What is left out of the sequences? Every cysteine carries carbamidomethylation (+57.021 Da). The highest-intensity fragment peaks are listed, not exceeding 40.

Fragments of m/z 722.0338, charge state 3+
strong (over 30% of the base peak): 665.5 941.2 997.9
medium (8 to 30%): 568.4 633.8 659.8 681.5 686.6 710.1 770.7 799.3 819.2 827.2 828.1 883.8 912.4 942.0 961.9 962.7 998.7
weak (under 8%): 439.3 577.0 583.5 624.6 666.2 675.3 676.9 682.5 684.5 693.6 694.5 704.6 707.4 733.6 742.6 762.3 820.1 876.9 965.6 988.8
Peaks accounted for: y3 439.3, y4 568.4, y9 2+ 577.0, y10 2+ or b11-H2O 2+ 633.8, y16 3+ 665.5, y5 681.5, y5 iso1 682.5, b13 2+ 742.6, b14 2+ 799.3, y13 2+ 819.2, y14 2+ 883.8, y15 2+ 941.2, y16 2+ 997.9
Ranking:
- AVLDENEQLRDSLLEYTR [0.99]
Modifications: none | Calculated monoisotopic mass: 2163.0808 Da | Bonds covered: 8 of 17 | From protein: C2 domain-containing protein (Tb04.29M18.770, Q583I5) | Protein's organism: Trypanosoma brucei | Residues whose order the peaks leave open: A1-V2, N6-L9, R10-L13, Y16-R18

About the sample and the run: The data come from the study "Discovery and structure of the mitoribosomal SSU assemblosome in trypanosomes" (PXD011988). Organism: Trypanosoma brucei brucei TREU927. The sample: strain: TREU927; material: affinity-purified mitoribosomal small subunit assembly intermediate. The digest was prepared with trypsin. Source instrument: LTQ Orbitrap Elite. Fragment m/z values are accurate only to about 0.5.